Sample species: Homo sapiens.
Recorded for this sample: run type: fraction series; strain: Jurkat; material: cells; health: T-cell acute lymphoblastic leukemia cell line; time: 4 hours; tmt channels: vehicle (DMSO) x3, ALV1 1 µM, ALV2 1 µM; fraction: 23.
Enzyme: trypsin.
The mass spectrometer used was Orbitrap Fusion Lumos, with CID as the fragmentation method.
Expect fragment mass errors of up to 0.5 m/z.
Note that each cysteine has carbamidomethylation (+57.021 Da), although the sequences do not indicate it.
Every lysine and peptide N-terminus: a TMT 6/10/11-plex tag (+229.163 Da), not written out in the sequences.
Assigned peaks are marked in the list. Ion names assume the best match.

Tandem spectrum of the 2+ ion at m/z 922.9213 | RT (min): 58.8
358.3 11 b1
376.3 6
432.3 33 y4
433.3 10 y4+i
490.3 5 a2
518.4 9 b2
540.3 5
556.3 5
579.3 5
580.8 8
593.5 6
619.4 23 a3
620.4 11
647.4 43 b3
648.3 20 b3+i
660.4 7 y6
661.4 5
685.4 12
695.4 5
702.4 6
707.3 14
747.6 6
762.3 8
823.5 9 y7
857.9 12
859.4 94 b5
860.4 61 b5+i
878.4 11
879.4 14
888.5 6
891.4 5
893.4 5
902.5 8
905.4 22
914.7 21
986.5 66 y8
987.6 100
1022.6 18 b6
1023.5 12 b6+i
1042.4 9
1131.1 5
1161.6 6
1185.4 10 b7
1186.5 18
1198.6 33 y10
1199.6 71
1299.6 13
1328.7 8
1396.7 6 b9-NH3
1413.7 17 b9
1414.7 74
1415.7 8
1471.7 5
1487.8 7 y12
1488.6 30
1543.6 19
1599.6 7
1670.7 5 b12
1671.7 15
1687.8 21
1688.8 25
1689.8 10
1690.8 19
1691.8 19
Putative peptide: QCEPDYYLDEAGR
Estimated probability: 99%
Elemental formula: C76[13C]4H118N19[15N]O28S; Monoisotopic mass: 1843.8250 Da; Backbone bonds with an ion: 8 of 12; From protein: Tumor necrosis factor receptor superfamily member 8 (TNFRSF8, P28908); Residues: 243-255; Observed mass: 1843.828 Da; Residues the ladder does not order: P4-D5, L8-D9, E10-G12